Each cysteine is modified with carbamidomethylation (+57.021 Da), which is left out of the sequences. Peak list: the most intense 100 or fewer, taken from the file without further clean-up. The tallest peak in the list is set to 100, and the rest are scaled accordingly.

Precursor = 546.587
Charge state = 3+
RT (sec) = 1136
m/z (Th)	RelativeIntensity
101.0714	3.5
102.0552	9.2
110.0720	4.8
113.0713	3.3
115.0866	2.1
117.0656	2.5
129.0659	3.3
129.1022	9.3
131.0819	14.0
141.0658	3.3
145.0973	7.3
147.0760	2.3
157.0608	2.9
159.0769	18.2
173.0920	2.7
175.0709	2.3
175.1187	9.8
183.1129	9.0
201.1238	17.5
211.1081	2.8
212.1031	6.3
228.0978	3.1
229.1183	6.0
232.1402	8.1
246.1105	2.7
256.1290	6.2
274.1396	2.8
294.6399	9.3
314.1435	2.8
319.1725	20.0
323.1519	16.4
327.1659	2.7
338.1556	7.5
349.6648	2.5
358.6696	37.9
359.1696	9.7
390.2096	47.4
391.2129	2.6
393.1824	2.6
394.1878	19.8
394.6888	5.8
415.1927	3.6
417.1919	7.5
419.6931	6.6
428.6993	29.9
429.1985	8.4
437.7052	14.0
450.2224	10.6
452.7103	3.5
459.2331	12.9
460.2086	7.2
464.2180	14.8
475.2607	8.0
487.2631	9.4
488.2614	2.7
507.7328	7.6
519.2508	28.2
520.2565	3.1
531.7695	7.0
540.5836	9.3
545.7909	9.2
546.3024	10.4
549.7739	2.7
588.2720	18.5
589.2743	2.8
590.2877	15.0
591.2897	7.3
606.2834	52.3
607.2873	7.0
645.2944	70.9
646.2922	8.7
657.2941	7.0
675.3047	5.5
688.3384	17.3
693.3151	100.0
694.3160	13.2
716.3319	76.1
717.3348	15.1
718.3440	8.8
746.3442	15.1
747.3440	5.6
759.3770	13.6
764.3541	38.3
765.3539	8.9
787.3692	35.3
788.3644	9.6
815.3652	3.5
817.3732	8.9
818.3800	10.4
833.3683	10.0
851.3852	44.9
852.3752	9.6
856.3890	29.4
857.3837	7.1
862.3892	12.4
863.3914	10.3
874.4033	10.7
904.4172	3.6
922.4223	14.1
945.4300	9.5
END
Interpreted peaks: 175.1187 = y1; 232.1402 = y2; 319.1725 = y3; 390.2096 = y4; 519.2508 = y5; 606.2834 = y6; 693.3151 = y7; 764.3541 = y8; 851.3852 = y9; 922.4223 = y10; 459.2331 = b5; 588.2720 = b6; 294.6399 = b6 2+; 645.2944 = b7; 323.1519 = b7 2+; 716.3319 = b8; 358.6696 = b8 2+; 787.3692 = b9; 394.1878 = b9 2+; 874.4033 = b10; 437.7052 = b10 2+; 945.4300 = b11; 675.3047 = y7-H2O; 338.1556 = y7-H2O 2+; 746.3442 = y8-H2O; 833.3683 = y9-H2O; 417.1919 = y9-H2O 2+; 904.4172 = y10-H2O; 452.7103 = y10-H2O 2+; 314.1435 = b7-H2O 2+; 349.6648 = b8-H2O 2+; 856.3890 = b10-H2O; 428.6993 = b10-H2O 2+; 464.2180 = b11-H2O 2+; 507.7328 = b12-H2O 2+; 688.3384 = a8; 759.3770 = a9; 540.5836 = prec-H2O 3+; 101.0714 = GA-CO internal; 129.0659 = GA internal; 131.0819 = SA-CO internal; 141.0658 = SA-H2O internal; 147.0760 = SS-CO internal; 157.0608 = SS-H2O internal; 159.0769 = SA internal; 175.0709 = SS internal; 228.0978 = SSA-H2O internal; 246.1105 = SSA internal; 102.0552 = imm E; 359.1696 = b8 2+ iso1; 391.2129 = y4 iso1; 394.6888 = b9 2+ iso1; 429.1985 = b10-H2O 2+ iso1; 520.2565 = y5 iso1; 589.2743 = b6 iso1; 607.2873 = y6 iso1; 646.2922 = b7 iso1; 694.3160 = y7 iso1; 717.3348 = b8 iso1; 718.3440 = b8 iso2; 747.3440 = y8-H2O iso1; 765.3539 = y8 iso1
Best hit: RGSSAEGAASASSEASGR
Assignment confidence: firm
Mods: none
Molecular formula: C61H104N24O29
Matched intensity: 80%
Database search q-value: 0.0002
Organism: Toxoplasma gondii
Observed mass: 1636.739 Da
Residues whose order the peaks leave open: R1-A5

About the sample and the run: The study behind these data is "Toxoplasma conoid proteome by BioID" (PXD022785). Sample species: Toxoplasma gondii RH. The sample: strain: RH Δku80 TATi; material: tachyzoites; treatment: biotin; dose: 150 µM; time: 24 h; medium: ED1 medium in human foreskin fibroblasts; extract: streptavidin pulldown. Digestion was done with trypsin. The instrument used was Q Exactive.